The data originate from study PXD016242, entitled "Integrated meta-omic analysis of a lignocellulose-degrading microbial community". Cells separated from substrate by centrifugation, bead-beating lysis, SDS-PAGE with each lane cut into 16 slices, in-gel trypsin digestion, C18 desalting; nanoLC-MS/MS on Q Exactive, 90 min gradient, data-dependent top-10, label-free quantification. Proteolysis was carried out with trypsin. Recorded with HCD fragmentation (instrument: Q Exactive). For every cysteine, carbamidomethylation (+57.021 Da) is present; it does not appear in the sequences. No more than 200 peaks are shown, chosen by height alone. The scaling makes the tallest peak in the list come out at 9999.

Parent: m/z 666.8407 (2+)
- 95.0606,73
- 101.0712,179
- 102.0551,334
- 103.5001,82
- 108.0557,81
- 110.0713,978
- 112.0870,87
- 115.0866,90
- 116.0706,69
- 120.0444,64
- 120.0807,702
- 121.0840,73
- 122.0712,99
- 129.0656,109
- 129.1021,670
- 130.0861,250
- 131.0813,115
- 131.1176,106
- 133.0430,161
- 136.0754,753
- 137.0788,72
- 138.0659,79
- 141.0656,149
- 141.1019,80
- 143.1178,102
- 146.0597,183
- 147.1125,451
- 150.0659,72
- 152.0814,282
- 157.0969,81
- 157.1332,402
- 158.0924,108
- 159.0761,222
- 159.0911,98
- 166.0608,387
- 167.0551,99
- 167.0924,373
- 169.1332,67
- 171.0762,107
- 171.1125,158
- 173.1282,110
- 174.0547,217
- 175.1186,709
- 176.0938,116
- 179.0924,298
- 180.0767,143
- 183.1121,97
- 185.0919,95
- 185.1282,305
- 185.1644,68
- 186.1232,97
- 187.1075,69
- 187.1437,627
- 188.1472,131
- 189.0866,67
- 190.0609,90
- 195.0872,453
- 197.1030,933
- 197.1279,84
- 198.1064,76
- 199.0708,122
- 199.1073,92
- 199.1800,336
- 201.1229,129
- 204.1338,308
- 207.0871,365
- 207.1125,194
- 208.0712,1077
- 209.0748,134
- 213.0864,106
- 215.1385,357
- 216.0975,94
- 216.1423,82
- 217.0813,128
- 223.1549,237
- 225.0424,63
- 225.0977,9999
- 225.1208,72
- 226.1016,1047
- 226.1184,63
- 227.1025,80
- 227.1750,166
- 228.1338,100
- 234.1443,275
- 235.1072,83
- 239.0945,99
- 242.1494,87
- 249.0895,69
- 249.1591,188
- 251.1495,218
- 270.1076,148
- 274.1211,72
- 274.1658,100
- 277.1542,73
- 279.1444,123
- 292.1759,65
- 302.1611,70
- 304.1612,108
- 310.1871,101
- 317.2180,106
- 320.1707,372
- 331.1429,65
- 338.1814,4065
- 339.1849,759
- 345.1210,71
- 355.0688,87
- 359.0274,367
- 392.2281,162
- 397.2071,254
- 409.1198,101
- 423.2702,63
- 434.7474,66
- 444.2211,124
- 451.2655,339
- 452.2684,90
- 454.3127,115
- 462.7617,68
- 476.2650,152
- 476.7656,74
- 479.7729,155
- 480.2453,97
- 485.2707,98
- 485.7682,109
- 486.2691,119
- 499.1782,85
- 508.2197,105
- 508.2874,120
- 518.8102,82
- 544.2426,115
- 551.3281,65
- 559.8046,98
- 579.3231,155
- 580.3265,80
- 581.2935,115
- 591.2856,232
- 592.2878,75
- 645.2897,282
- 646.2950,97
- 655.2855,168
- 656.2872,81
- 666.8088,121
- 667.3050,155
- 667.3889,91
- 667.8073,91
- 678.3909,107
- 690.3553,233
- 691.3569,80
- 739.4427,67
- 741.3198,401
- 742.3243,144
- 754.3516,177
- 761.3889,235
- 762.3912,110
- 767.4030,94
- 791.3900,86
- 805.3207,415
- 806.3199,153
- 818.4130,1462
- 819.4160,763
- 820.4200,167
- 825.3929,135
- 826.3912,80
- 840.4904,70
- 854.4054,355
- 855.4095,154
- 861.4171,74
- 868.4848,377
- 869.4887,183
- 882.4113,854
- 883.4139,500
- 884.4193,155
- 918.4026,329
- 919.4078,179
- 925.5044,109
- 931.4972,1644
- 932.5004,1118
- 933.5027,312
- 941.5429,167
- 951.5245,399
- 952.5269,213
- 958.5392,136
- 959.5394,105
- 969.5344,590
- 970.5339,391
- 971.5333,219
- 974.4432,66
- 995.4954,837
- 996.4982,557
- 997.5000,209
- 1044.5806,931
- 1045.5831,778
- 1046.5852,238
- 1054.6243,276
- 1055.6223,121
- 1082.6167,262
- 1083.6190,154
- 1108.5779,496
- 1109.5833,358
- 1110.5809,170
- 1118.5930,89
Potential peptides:
1. SHILGAVFGM(ox)ER | very high, 99%
Modified residues: oxidation on M10 | Molecular formula: C58H93N17O17S | Calculated monoisotopic mass: 1331.6656 Da | Precursor mass error: +0.9 ppm | Matched intensity: 61% | Backbone bonds with an ion: 9 of 11 | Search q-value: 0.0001 | From protein: LarA-like N-terminal domain-containing protein (Cst_c25250, L7VRR9) | Position in protein: 199-210 | Taxon: Thermoclostridium stercorarium
Fragment assignments: 225.0977 b2+, 338.1814 b3+, 931.4972 y9-CH4SO+, 818.4130 y8-CH4SO+, 932.5004 y9-CH4SO+ M+1, 226.1016 b2+ M+1, 110.0713 Imm-H, 197.1030 a2+, 1044.5806 y10-CH4SO+, 882.4113 y8+, 995.4954 y9+, 1045.5831 y10-CH4SO+ M+1, 819.4160 y8-CH4SO+ M+1, 339.1849 b3+ M+1, 175.1186 y1+, 120.0807 Imm-F, 996.4982 y9+ M+1, 883.4139 y8+ M+1, 1108.5779 y10+, 320.1707 b3-H2O+, 207.0871 b2-H2O+, 1109.5833 y10+ M+1, 451.2655 b4+, 199.1800 int IL-CO, 102.0551 Imm-E, 933.5027 y9-CH4SO+ M+2, 1046.5852 y10-CH4SO+ M+2, 223.1549 int HI-CO, 761.3889 y7-CH4SO+, 690.3553 y6-CH4SO+, 591.2856 y5-CH4SO+, 251.1495 int HI, 997.5000 y9+ M+2, 101.0712 int GA-CO, 754.3516 y6+, 1110.5809 y10+ M+2, 655.2855 y5+, 820.4200 y8-CH4SO+ M+2, 227.1750 int IL, 171.1125 int LG, 884.4193 y8+ M+2, 579.3231 b6+, 825.3929 y7+, 444.2211 y4-CH4SO+, 508.2874 b5+, 762.3912 y7-CH4SO+ M+1, 129.0656 int GA, 304.1612 y2+, 158.0924 y1-NH3+, 678.3909 b7+, 508.2197 y4+, 143.1178 int LG-CO, 310.1871 a3+, 228.1338 int GAV, 452.2684 b4+ M+1, 112.0870 Imm-R-NH3, 242.1494 int LGA, 656.2872 y5+ M+1, 691.3569 y6-CH4SO+ M+1, 826.3912 y7+ M+1, 227.1025 b2+ M+2, 580.3265 b6+ M+1, 198.1064 a2+ M+1, 592.2878 y5-CH4SO+ M+1, 121.0840 Imm-F M+1, 551.3281 a6+, 423.2702 a4+